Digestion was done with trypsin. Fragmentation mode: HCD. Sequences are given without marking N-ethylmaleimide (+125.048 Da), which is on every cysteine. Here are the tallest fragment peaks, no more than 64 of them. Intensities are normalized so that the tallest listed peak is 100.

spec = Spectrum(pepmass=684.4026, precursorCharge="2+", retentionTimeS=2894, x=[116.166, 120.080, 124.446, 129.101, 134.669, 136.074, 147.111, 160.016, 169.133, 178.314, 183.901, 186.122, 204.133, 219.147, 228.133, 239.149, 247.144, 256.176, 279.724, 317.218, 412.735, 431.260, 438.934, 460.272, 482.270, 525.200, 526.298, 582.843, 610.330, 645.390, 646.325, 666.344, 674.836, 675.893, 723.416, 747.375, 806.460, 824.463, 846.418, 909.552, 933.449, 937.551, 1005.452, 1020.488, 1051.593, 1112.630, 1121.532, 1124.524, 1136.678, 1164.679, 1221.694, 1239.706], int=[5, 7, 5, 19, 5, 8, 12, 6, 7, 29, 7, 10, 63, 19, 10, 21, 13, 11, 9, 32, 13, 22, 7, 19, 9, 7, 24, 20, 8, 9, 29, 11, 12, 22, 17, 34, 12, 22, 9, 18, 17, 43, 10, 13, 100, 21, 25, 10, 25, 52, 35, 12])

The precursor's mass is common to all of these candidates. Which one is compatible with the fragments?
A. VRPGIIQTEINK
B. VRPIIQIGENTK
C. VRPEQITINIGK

Answer: C

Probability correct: 99%
Peaks accounted for: 129.101 -> y1-H2O, 147.111 -> y1, 186.122 -> y2-H2O, 204.133 -> y2, 228.133 -> internal IN, 239.149 -> b2-NH3, 256.176 -> b2, 317.218 -> y3, 412.735 -> b7++, 431.260 -> y4, 460.272 -> b8-H2O++, 482.270 -> b4, 526.298 -> b9++, 582.843 -> b10++, 610.330 -> b5, 645.390 -> y6, 675.893 -> parent-NH3++, 723.416 -> b6, 806.460 -> b7-H2O, 824.463 -> b7, 909.552 -> a8, 937.551 -> b8, 1051.593 -> b9, 1112.630 -> y10, 1136.678 -> a10, 1164.679 -> b10, 1221.694 -> b11